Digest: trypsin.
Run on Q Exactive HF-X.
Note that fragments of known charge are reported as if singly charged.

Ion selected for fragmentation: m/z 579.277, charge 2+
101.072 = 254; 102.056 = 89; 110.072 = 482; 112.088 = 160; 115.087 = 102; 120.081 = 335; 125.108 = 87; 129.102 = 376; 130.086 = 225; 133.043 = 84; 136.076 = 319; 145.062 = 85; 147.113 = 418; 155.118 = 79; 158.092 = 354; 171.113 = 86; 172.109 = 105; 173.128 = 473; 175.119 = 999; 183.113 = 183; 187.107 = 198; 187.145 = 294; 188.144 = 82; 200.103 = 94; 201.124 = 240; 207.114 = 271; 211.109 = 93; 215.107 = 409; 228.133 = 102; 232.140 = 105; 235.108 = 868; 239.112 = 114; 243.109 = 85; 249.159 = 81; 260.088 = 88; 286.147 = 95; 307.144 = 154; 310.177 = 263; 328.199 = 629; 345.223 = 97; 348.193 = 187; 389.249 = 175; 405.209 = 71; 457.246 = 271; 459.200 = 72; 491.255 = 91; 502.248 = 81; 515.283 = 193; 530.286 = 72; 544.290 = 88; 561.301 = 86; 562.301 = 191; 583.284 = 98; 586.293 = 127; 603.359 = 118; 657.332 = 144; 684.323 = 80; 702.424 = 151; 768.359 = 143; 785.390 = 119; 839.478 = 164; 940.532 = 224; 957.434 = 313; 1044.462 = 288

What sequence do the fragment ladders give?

The 2+ precursor at m/z 579.277 corresponds to a neutral mass of 1156.539 Da.

With water plus a proton (19.018) as the starting point, the y ladder from the C-terminus reads:
y1 147.113: +128.095 = K
y2 310.177: +163.064 = Y
y3 457.246: +147.069 = F
y4 586.293: +129.047 = E
y5 657.332: +71.039 = A
y6 785.390: +128.058 = Q
y8 957.434: +172.044 = a gap that fits D + G (order open)
y9 1044.462: +87.028 = S
Delta mass, final y ion to intact peptide (MH+): 113.08 = L/I

The steps fix LS[172.044 Da]QAEFYK, where a mass stands for residues that they leave open. L = Leu or Ile.

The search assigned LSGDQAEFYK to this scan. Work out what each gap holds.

GD accounts for the 172.044 gap (calc. 172.048).
The peptide's calculated mass is 1156.540 Da.

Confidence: 99%
Ion assignments:
101.072  imm Q
102.056  imm E
120.081  imm F
129.102  y1-18
130.086  y1-17
136.076  imm Y
147.113  y1
173.128  a2
183.113  b2-18
201.124  b2
260.088  internal SGD
310.177  y2
457.246  y3
586.293  y4
657.332  y5
768.359  y6-17
785.390  y6
957.434  y8
1044.462  y9